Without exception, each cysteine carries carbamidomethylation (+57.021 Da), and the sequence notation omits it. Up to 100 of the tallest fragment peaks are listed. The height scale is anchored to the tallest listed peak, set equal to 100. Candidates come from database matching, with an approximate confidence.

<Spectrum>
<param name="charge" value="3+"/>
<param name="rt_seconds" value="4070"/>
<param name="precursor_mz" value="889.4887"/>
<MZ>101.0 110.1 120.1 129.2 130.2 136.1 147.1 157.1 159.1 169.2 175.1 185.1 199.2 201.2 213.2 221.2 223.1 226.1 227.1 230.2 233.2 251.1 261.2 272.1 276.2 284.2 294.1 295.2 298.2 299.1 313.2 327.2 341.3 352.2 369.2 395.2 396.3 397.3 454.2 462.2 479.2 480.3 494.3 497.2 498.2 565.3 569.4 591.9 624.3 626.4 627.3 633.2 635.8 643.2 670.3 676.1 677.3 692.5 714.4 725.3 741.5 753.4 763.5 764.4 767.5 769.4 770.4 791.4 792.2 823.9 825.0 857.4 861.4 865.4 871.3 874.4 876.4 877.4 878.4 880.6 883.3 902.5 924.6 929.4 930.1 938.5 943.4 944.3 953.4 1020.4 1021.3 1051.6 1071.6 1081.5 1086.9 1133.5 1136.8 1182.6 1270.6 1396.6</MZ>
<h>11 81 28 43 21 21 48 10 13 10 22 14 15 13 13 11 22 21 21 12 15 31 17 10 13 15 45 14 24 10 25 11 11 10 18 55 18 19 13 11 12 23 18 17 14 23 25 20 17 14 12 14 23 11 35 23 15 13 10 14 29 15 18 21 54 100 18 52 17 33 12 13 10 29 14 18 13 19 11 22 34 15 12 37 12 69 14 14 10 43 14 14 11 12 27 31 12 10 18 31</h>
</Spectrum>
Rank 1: RVIAETVPSQTTLHLTQPEAVTFK, 0.99
Modifications: none
Calculated monoisotopic mass: 2665.4439 Da
Precursor error: +0.1 ppm
Bonds covered: 18 of 23
Interpreted peaks: immonium H 110.1; immonium F 120.1; y1 147.1; b3++ 185.1; y2-H2O 276.2; y2 294.1; a3 341.3; b3-NH3 352.2; b3 369.2; y3 395.2; y3 M+1 396.3; y4 494.3; y5 565.3; b5 569.4; b11++ 591.9; y11++ 635.8; b6 670.3; y12++ 692.5; a7 741.5; b14++ 767.5; b7 769.4; b7 M+1 770.4; y7 791.4; y7 M+1 792.2; b15++ 823.9; y15++ 857.4; b16++ 874.4; prec-H2O+++ 883.3; y8-NH3 902.5; b17++ 938.5; y9 1020.4; y9 M+1 1021.3; b19++ 1051.6; b10 1081.5; y10 1133.5; b21++ 1136.8; b11 1182.6; y11 1270.6; b13 1396.6

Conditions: The sample comes from Salmonella phage SPN3US. The sample: material: cells; medium: M9CA medium with glucose. Proteins were proteolysed with trypsin. Instrument = Orbitrap Fusion Lumos. Fragment tolerance: 0.5 m/z.